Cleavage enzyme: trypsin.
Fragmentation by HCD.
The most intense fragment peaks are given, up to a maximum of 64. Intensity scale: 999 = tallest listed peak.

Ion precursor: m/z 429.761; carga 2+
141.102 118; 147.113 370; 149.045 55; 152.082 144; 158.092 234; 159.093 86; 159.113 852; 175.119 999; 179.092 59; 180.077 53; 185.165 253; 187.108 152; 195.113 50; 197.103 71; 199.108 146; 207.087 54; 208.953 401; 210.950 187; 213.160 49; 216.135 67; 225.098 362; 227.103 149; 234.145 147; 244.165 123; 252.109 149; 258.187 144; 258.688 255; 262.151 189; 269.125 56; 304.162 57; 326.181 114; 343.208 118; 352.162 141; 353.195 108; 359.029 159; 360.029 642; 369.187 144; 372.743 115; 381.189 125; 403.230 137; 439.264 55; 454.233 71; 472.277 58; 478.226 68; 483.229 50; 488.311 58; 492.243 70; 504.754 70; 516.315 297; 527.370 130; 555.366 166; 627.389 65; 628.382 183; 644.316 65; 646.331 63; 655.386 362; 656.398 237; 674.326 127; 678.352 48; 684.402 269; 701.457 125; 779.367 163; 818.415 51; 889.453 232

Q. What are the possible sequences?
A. SVRLVER (very strong)

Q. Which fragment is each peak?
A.
175.119 y1
304.162 y2
403.230 y3
516.315 y4
187.108 b2
343.208 b3
555.366 b5
684.402 b6
158.092 y1-17
655.386 y5-17
326.181 b3-17
439.264 b4-17
159.113 a2
527.370 a5

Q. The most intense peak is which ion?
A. m/z 175.119 is identified as y1, representing the last residue (R), charge 1+.

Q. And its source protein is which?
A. N-acetylneuraminate-9-phosphate synthase (NANS, F6YM24), residues 265 to 271.

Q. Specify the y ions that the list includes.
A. y1, y2, y3 and y4.